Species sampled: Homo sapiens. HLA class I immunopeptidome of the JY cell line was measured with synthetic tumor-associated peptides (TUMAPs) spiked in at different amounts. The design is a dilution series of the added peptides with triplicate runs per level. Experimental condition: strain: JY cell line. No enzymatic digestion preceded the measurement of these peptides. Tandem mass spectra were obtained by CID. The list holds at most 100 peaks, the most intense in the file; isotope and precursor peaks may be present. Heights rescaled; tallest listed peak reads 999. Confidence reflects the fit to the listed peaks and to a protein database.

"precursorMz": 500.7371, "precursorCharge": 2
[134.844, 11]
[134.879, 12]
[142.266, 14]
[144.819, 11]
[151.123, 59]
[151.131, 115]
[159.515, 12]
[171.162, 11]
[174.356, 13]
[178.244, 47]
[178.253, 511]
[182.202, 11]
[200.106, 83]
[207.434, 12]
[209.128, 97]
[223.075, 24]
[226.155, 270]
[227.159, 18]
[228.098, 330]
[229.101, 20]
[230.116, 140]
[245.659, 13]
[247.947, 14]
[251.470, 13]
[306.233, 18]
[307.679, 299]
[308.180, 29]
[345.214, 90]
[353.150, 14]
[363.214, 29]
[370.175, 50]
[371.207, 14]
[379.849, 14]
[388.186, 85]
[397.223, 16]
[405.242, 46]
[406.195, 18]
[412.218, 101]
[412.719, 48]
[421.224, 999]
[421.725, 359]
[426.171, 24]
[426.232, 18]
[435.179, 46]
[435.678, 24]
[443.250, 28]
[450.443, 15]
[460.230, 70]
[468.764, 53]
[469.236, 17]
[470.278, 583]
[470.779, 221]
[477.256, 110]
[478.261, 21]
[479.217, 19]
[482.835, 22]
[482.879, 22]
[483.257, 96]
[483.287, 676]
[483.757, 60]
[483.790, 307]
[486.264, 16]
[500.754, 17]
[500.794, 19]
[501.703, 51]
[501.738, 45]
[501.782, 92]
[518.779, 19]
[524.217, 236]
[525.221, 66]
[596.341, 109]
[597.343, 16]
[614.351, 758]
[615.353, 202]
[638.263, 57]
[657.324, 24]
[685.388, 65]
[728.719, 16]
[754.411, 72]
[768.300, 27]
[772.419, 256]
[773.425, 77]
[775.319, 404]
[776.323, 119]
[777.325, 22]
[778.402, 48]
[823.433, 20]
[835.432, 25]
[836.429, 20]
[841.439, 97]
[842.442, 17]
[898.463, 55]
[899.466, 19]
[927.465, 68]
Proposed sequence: KPHNPGFGM[Oxidation] [fairly high, 95%]
PTMs: oxidation on M9 | Formula: C44H65N13O12S | Precursor mass error: +0.0 ppm | Intensity explained: 17% | Protein: Interleukin enhancer-binding factor 3 (ILF3, Q12906) | Organism: Homo sapiens
Peak assignments: 209.128 (b2-NH3) | 223.075 (y2) | 226.155 (b2) | 227.159 (b2 iso1) | 363.214 (b3) | 460.230 (b4-NH3) | 477.256 (b4) | 478.261 (b4 iso1) | 524.217 (y5) | 525.221 (y5 iso1) | 638.263 (y6) | 775.319 (y7) | 776.323 (y7 iso1) | 777.325 (y7 iso2) | 778.402 (b7) | 835.432 (b8) | 836.429 (b8 iso1)